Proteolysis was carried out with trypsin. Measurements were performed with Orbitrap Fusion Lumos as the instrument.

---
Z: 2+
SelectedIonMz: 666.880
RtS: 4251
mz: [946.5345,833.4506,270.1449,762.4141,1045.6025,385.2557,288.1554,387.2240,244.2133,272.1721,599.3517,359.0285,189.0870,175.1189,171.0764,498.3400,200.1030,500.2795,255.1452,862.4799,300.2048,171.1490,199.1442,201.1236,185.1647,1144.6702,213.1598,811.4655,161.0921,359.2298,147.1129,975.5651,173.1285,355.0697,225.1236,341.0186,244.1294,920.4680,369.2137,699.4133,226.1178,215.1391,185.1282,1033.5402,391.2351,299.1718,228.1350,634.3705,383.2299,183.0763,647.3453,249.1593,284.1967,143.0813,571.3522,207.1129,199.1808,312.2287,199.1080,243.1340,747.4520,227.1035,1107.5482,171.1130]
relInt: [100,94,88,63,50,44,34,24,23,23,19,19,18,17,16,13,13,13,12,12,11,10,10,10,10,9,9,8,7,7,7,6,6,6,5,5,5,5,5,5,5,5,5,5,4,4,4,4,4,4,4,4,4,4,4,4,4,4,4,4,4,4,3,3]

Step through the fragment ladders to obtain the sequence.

The precursor at m/z 666.880, charge 2+, has a neutral mass of 1331.745 Da.

From the C-terminus, the y series, with water plus one proton (19.018) as its origin:
y1 175.1189: +156.1011 = R
y2 272.1721: +97.0532 = P
y3 385.2557: +113.0836 = L/I
y4 500.2795: +115.0238 = D
y5 599.3517: +99.0722 = V
y6 762.4141: +163.0624 = Y
y7 833.4506: +71.0365 = A
y8 946.5345: +113.0839 = L/I
y9 1045.6025: +99.0680 = V
y10 1144.6702: +99.0677 = V
From the final y ion to the whole peptide (MH+): 188.08 = tentatively S + T, order unknown

b ladder from the N-terminus, baseline proton = 1.007:
b2 189.0870: +188.0797 = tentatively G + M, or S + T, order unknown
b3 288.1554: +99.0684 = V
b4 387.2240: +99.0686 = V

Sequence with mass gaps: {188.0797}VVLAYVDLPR. Leu and Ile weigh the same, so both are written L.

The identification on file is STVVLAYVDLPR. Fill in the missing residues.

The gap of 188.0797 is ST, calculated 188.080.
The whole peptide comes to 1331.745 Da, against 1331.745 measured.

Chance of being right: 0.99
Assignments: y8 at 946.53, y7 at 833.45, b3-H2O at 270.14, y6 at 762.41, y9 at 1045.60, y3 at 385.26, b3 at 288.16, b4 at 387.22, y2 at 272.17, y5 at 599.35, b2 at 189.09, y1 at 175.12, b2-H2O at 171.08, y4 at 500.28, y2-NH3 at 255.15, VV-CO internal at 171.15, VV internal at 199.14, TV internal at 201.12, VL-CO internal at 185.16, y10 at 1144.67, VL internal at 213.16, a2 at 161.09, a4 at 359.23, TV-CO internal at 173.13, b4-H2O at 369.21, LA internal at 185.13, VLA internal at 284.20, VVL internal at 312.23
Apparently also in the isolation window: IGNHVLIGPNVQLIAATHPTDPLIR, charge 4, m/z 665.63; its peaks: b2 at 171.11, y4 at 498.34, b6 at 634.37, b7 at 747.45, y7 at 811.47